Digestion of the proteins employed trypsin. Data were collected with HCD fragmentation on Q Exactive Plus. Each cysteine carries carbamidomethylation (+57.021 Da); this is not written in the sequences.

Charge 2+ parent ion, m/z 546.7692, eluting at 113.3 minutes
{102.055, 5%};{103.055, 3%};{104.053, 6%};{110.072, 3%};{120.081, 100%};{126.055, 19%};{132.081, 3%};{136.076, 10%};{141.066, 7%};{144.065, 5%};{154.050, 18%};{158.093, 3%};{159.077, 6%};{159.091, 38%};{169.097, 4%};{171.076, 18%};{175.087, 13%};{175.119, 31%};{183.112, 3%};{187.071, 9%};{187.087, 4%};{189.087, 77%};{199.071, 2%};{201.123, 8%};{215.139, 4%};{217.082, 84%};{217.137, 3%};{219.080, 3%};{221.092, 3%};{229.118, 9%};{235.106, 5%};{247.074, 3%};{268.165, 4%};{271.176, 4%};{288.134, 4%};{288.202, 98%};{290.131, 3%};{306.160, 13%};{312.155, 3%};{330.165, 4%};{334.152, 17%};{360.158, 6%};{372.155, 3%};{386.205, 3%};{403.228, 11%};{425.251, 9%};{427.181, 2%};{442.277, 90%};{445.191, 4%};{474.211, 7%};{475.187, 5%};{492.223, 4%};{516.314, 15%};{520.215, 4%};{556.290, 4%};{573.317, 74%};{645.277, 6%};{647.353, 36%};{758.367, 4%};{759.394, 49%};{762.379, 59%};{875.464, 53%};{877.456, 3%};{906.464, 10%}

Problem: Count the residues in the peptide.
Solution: Its length is 9 residues.

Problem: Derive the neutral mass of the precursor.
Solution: Computed: 1091.524 Da. Method: (m/z − 1.00728) × 2.

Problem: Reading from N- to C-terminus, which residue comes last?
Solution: R (arginine).

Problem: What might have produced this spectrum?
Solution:
- ADFWMPAVR, 99%

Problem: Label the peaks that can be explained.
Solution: {"175.119": "y1", "442.277": "y4", "573.317": "y5", "759.394": "y6", "906.464": "y7", "187.071": "b2", "520.215": "b4", "158.093": "y1-NH3", "425.251": "y4-NH3", "556.290": "y5-NH3", "159.077": "a2", "492.223": "a4", "268.165": "PAV internal", "104.053": "imm(M)", "120.081": "imm(F)", "159.091": "imm(W)"}

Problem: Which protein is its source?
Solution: Immunoglobulin superfamily member 1 (IGSF1, Q8N6C5), residues 1117 to 1125.

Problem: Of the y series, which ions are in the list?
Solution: y1, y4, y5, y6 and y7.